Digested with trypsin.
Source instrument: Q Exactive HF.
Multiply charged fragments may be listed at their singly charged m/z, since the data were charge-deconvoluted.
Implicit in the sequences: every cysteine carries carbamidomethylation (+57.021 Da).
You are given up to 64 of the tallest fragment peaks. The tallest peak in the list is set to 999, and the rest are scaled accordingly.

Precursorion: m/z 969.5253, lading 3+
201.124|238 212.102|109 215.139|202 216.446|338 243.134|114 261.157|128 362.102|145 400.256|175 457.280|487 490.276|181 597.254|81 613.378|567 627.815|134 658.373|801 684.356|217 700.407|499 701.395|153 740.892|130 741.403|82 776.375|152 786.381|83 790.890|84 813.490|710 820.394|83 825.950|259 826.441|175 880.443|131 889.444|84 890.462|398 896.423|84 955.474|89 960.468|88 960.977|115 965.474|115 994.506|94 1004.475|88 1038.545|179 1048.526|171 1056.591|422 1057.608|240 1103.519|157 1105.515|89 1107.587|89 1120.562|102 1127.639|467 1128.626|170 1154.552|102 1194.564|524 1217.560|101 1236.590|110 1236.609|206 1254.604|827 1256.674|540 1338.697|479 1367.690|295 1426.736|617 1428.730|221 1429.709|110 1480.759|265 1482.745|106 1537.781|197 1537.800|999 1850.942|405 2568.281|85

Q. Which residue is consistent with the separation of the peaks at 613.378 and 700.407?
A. The interval measures 87.029 and matches serine (S), residue mass 87.032.

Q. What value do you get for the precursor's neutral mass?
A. Using (m/z − 1.00728) × 3, the mass is 2905.554 Da.

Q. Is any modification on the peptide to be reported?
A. Nope.

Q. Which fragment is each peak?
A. 400.26 y4 | 457.28 y5 +G | 613.38 y7 +GV | 700.41 y8 +S | 813.49 y9 +I | 1056.59 y12 +SGV | 1127.64 y13 +A | 1256.67 y14 +E | 490.28 b4 | 658.37 b6 +PA | 1038.55 b10 | 1254.60 b12 +SE | 627.82 b12^2 | 1367.69 b13 +I | 684.36 b13^2 | 1480.76 b14 +L | 740.89 b14^2 | 1537.80 b15 +G | 825.95 b16^2 +L | 890.46 b17^2 +E | 1850.94 b18 +A | 1338.70 y28-NH3^2 | 1236.61 b12-H2O | 960.98 b19-NH3^2 | 201.12 int IS | 212.10 int GPG | 215.14 int EI-CO | 243.13 int EI | 597.25 int PPGESE

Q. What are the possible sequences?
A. {"RGLYPAPPGESEILGLEASGVISGVGPGVK": "99%"}

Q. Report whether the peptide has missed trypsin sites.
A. Cleavage did not occur after R1; the total is 1.